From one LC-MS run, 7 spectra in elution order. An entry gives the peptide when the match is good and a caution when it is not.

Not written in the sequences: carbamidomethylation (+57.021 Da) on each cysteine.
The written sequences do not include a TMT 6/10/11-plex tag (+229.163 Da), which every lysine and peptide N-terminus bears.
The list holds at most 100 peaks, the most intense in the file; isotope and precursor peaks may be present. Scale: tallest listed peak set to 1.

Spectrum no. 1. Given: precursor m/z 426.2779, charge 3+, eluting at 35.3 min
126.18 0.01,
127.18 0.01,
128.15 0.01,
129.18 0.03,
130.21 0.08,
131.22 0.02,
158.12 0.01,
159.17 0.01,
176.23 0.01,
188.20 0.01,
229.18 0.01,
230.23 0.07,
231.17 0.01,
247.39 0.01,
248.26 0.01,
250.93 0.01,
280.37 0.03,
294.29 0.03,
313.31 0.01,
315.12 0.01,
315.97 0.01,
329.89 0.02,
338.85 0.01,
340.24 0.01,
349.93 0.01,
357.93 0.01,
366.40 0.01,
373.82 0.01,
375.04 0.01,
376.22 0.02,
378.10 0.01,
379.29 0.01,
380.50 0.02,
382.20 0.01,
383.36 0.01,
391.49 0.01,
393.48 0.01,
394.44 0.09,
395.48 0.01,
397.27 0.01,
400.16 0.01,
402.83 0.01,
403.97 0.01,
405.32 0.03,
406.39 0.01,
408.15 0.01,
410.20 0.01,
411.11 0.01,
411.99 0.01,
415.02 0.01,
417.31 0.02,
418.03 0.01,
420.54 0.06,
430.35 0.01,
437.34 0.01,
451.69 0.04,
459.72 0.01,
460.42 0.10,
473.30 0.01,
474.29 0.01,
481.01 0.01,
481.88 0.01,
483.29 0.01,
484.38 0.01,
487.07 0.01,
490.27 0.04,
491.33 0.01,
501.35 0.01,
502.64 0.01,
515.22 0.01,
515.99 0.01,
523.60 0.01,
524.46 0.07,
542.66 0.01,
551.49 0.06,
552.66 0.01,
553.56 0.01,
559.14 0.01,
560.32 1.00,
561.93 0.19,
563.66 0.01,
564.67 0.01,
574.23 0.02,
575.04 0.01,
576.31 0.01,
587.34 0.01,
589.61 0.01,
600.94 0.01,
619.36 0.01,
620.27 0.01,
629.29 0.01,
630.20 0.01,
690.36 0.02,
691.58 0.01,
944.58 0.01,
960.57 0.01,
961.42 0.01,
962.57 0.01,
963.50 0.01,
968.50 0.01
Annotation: no ion series assigned
Suggested sequence: unassigned

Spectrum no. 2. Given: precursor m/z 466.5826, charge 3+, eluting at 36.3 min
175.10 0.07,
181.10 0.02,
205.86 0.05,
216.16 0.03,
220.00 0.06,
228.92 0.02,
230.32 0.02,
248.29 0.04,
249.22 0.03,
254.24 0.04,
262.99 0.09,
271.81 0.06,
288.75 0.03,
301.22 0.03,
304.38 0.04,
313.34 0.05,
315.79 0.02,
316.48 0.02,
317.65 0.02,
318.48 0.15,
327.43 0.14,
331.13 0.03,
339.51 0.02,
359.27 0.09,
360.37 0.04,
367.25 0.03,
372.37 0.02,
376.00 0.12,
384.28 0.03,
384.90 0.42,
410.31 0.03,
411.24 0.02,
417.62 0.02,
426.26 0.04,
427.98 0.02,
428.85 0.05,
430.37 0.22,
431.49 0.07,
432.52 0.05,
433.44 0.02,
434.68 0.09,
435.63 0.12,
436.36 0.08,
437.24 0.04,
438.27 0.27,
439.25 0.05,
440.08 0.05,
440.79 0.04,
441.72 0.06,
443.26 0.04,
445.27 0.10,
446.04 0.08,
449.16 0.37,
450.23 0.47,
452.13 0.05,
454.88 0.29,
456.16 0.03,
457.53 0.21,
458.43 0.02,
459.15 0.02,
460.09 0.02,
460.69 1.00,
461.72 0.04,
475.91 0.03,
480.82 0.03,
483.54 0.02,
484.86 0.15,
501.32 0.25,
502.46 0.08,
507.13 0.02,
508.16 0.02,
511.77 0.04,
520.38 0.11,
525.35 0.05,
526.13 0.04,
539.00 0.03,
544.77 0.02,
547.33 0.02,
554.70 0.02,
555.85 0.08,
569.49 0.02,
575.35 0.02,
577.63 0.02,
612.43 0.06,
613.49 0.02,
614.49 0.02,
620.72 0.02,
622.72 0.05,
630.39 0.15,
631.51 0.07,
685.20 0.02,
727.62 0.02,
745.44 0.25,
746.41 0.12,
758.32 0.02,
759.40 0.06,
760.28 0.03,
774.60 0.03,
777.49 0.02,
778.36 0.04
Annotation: no ion series assigned
Suggested sequence: no peptide assigned

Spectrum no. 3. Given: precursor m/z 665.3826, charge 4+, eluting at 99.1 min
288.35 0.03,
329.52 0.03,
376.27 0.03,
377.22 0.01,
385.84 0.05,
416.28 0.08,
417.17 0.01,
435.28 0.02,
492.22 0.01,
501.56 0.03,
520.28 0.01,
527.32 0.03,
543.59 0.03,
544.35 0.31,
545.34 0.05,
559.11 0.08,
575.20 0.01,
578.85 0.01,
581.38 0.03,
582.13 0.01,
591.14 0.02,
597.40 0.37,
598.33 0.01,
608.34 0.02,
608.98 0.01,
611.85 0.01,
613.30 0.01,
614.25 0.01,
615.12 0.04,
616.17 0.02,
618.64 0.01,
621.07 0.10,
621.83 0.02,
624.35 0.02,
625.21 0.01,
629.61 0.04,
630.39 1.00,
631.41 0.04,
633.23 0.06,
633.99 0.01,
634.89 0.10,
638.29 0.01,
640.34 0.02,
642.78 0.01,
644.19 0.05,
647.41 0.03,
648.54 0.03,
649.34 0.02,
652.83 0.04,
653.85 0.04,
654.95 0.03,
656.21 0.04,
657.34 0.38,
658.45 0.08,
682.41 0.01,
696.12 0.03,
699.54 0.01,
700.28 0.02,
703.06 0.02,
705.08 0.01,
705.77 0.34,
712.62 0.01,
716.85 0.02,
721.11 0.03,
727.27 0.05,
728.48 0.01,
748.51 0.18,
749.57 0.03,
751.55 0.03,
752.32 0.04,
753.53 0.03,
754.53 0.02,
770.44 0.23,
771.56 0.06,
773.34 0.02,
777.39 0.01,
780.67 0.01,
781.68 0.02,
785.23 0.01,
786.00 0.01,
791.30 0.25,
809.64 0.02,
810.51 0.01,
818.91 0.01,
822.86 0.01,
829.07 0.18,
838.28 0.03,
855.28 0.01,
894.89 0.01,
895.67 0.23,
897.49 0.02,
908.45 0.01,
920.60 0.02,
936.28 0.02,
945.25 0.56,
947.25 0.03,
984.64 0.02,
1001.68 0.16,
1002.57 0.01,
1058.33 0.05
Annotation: 288.35 is y2, 416.28 is y3, 544.35 is y4, 657.34 is y5, 770.44 is y6, 895.67 is b12(2+), 597.40 is b12(3+), 945.25 is b13(2+), 630.39 is b13(3+), 1001.68 is b14(2+), 1058.33 is b15(2+), 705.77 is b15(3+), 748.51 is b16(3+), 791.30 is b17(3+), 527.32 is y4-NH3, 829.07 is b11-H2O(2+) or b18(3+), 417.17 is y3 M+1, 545.34 is y4 M+1, 658.45 is y5 M+1, 771.56 is y6 M+1
Suggested sequence: KRQEQGGFLGDDVILQQIR
Certainty: 95%
Mass error: -0.2 ppm; Explained intensity: 70%

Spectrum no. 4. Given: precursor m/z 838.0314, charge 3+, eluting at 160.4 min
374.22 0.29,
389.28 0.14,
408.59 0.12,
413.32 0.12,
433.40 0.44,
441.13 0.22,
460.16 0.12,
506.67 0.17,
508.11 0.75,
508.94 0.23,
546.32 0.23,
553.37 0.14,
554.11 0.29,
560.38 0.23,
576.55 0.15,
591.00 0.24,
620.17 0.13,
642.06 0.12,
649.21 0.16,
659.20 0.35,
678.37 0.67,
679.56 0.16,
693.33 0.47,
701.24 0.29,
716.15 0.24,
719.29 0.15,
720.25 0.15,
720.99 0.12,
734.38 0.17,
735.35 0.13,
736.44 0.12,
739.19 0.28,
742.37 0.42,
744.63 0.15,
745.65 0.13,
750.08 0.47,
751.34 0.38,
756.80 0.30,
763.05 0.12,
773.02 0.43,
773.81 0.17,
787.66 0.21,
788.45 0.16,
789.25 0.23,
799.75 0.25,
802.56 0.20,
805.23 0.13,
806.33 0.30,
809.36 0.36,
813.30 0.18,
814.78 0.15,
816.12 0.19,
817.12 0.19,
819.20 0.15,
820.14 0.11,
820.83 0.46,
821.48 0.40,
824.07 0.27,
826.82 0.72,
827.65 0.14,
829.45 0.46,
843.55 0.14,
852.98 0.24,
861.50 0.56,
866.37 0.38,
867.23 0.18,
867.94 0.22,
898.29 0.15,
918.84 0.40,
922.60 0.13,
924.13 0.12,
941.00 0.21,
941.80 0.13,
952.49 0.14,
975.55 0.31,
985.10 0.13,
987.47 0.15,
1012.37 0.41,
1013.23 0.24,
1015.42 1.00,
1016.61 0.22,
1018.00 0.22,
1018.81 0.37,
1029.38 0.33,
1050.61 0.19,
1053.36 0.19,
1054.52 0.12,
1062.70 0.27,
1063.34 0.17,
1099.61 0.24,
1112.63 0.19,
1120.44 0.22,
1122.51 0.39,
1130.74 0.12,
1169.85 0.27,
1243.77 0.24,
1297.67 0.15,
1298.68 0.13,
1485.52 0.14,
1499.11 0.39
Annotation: 389.28 is y3, 460.16 is y4, 678.37 is y6, 809.36 is y7, 866.37 is y8, 1029.38 is y9, 922.60 is b5, 1297.67 is b8, 742.37 is b9(2+), 824.07 is b10(2+), 1062.70 is b15(2+), 719.29 is b4-NH3, 1053.36 is b6 or b15-H2O(2+), 679.56 is y6 M+1, 867.23 is y8 M+1, 1298.68 is b8 M+1
Suggested sequence: QAFCWMDEWYGMSMADVR
Certainty: 90%
Mass error: +1.6 ppm; Explained intensity: 16%

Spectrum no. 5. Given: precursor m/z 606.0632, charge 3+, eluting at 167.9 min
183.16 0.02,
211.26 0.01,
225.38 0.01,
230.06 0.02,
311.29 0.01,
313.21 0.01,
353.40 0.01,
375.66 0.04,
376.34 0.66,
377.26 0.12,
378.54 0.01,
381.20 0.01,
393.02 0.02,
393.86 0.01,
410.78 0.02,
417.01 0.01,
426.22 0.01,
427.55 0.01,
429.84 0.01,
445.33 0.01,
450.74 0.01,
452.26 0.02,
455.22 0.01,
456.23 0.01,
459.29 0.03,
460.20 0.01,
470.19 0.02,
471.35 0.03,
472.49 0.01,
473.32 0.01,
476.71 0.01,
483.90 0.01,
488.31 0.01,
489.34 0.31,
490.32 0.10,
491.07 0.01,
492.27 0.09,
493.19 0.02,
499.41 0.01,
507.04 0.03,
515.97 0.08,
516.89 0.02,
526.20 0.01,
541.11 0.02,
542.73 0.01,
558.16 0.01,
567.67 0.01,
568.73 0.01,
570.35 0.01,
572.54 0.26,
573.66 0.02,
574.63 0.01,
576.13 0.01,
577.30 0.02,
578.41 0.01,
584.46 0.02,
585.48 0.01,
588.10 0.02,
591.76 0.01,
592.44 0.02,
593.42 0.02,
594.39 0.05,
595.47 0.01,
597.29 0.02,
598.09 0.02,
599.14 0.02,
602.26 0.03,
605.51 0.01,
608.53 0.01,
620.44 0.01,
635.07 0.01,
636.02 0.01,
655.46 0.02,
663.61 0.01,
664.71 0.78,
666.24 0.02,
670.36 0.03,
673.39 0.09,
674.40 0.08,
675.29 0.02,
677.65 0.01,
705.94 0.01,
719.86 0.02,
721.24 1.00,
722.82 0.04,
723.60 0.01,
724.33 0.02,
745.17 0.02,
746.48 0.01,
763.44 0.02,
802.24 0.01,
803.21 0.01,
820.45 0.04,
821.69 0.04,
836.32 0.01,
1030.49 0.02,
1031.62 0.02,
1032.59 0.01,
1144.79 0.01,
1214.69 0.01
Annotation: 376.34 is y1, 489.34 is y2, 673.39 is y4, 492.27 is b2, 763.44 is b5, 820.45 is b6, 459.29 is b7(2+), 1030.49 is b8, 515.97 is b8(2+), 572.54 is b9(2+), 664.71 is b11(2+), 721.24 is b12(2+), 471.35 is y2-H2O, 577.30 is a3, 377.26 is y1 M+1, 472.49 is y2-H2O M+1, 490.32 is y2 M+1, 493.19 is b2 M+1, 1031.62 is b8 M+1
Suggested sequence: YVLSAGPLLALLK
Certainty: 99%
Mass error: +2.1 ppm; Explained intensity: 76%

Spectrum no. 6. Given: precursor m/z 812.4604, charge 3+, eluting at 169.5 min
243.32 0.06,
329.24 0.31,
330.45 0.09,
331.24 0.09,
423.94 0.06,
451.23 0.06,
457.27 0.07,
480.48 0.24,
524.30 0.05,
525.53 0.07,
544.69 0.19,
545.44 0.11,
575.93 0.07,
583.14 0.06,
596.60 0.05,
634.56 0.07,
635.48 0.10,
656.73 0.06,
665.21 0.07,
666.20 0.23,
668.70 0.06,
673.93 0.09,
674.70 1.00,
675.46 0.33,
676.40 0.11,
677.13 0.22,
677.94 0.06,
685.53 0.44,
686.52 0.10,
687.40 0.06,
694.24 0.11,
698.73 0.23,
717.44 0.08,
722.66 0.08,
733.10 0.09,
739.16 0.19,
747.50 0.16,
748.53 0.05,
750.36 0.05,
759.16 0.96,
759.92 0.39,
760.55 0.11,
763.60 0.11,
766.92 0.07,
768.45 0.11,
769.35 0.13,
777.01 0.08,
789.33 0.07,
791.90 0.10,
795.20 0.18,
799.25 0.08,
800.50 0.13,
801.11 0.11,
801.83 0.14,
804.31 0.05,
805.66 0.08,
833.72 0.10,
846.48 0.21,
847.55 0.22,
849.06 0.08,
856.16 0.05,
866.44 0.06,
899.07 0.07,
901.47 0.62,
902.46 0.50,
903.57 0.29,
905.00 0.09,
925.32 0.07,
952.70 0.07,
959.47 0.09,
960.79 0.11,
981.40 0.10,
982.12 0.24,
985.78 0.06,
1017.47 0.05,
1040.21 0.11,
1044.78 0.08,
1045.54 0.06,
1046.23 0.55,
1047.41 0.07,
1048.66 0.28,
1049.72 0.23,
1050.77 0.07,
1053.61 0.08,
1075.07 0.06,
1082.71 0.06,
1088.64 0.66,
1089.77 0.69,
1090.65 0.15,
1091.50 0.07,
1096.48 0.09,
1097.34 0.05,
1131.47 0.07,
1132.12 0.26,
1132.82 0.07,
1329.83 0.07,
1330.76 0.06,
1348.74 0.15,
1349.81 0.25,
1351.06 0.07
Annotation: 717.44 is y6, 804.31 is y7, 901.47 is y8, 1048.66 is y9, 674.70 is y12(2+), 739.16 is y13(2+), 634.56 is b4, 747.50 is b5, 846.48 is b6, 959.47 is b7, 480.48 is b7(2+), 1088.64 is b8, 685.53 is b11-H2O(2+), 759.16 is b12-H2O(2+), 748.53 is b5 M+1, 1049.72 is y9 M+1
Suggested sequence: ALYGIVLEPTTFPSCLLGVR
Certainty: 90%
Mass error: +4.0 ppm; Explained intensity: 33%

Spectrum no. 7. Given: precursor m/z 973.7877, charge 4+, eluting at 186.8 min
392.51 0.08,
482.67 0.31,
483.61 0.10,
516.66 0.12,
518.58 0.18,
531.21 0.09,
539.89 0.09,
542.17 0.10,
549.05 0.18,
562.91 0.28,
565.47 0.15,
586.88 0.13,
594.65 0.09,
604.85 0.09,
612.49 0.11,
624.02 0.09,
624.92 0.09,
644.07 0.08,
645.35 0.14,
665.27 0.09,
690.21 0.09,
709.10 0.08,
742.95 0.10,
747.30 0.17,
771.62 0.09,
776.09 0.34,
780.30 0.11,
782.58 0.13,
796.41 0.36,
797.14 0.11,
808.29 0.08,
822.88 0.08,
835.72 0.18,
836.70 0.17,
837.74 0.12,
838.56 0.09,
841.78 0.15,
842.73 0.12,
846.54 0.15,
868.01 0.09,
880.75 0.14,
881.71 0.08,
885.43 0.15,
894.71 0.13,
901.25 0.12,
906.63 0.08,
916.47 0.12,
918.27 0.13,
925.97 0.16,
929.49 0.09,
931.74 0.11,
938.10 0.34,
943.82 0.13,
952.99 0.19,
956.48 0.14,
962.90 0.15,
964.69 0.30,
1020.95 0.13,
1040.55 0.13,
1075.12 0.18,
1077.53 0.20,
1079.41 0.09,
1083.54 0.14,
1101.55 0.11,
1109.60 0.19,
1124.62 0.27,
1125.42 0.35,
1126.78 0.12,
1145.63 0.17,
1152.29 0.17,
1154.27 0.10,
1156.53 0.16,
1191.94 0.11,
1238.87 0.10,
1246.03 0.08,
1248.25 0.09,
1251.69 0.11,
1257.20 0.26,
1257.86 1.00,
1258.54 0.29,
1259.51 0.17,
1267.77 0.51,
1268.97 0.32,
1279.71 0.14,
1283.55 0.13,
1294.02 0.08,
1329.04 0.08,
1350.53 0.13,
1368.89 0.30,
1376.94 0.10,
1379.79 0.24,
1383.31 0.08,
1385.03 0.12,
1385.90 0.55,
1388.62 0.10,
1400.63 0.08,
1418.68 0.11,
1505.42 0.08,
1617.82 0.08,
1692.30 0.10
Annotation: 482.67 is y4, 645.35 is y5, 1267.77 is y11, 1368.89 is y12, 931.74 is y17(2+), 1109.60 is y20(2+), 1257.20 is y23(2+), 1385.03 is y26(2+), 796.41 is b6, 964.69 is b8, 1124.62 is b9, 1379.79 is b12, 483.61 is y4 M+1
Suggested sequence: DGIAPLPACPSAPPTDLQGLPILTPAPFPLYPPLR
Certainty: 90%
Mass error: +0.1 ppm; Explained intensity: 20%

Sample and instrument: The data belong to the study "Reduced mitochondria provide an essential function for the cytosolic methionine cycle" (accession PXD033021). organism=Paratrimastix pyriformis. Sample details: material: cells; tmt channels: differential centrifugation subcellular fractions (LOPIT). Peptides were produced with trypsin as the protease. Tandem mass spectra were obtained on Orbitrap Fusion by means of CID fragmentation. MS2 resolution: low (0.5 m/z tolerance).